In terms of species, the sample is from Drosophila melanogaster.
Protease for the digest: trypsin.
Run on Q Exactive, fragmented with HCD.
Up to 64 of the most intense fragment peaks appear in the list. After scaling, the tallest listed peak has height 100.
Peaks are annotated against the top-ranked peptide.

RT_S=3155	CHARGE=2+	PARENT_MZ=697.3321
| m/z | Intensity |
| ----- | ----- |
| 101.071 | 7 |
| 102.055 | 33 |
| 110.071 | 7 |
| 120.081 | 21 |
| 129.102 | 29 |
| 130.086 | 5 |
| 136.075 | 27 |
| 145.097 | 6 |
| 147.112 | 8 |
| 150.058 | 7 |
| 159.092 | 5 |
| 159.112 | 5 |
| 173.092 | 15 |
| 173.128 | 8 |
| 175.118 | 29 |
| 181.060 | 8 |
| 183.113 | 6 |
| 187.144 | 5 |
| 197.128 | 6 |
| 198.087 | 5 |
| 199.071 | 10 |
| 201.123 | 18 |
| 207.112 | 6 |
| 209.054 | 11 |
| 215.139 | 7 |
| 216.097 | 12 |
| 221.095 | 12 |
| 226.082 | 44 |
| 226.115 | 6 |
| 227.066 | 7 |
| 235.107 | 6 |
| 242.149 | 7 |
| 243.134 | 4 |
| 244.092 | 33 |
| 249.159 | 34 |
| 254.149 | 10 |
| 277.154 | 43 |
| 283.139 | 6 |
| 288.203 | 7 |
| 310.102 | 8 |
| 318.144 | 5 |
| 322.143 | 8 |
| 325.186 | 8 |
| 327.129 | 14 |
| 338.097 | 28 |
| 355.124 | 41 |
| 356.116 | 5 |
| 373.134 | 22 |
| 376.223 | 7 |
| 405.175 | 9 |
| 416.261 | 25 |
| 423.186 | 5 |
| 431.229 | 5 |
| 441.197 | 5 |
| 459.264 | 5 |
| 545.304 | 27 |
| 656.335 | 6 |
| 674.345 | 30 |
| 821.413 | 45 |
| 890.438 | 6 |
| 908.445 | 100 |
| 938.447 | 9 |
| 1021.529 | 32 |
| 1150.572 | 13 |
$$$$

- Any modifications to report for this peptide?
  None to report.

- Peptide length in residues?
  Its length is 12 residues.

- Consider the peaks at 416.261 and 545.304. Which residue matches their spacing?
  The difference is 129.043, which corresponds to glutamate (E), residue mass 129.043.

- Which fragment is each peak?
  175.118 is y1 +R, 288.203 is y2 +I, 416.261 is y4 +GA, 545.304 is y5 +E, 674.345 is y6 +E, 821.413 is y7 +F, 908.445 is y8 +S, 1021.529 is y9 +L, 1150.572 is y10 +E, 244.092 is b2 +EN, 373.134 is b3 +E, 656.335 is y6-H2O, 890.438 is y8-H2O, 226.082 is b2-H2O, 227.066 is b2-NH3, 355.124 is b3-H2O, 102.055 is a1, 216.097 is a2, 173.128 is internal LS-CO, 183.113 is internal LS-H2O, 201.123 is internal LS, 207.112 is internal SF-CO, 215.139 is internal EL-CO, 235.107 is internal SF, 242.149 is internal GAI, 243.134 is internal EL, 120.081 is F immonium

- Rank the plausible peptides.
  * ENELSFEEGAIR (firm, 99%)

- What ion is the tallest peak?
  Ion y8 is the peak at m/z 908.445: the last 8 residues (SFEEGAIR), charge 1+.

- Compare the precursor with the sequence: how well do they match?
  By calculation the m/z is 697.3333, which means an error of -1.8 ppm.

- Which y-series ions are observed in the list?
  y1, y2, y4, y5, y6, y7, y8, y9 and y10.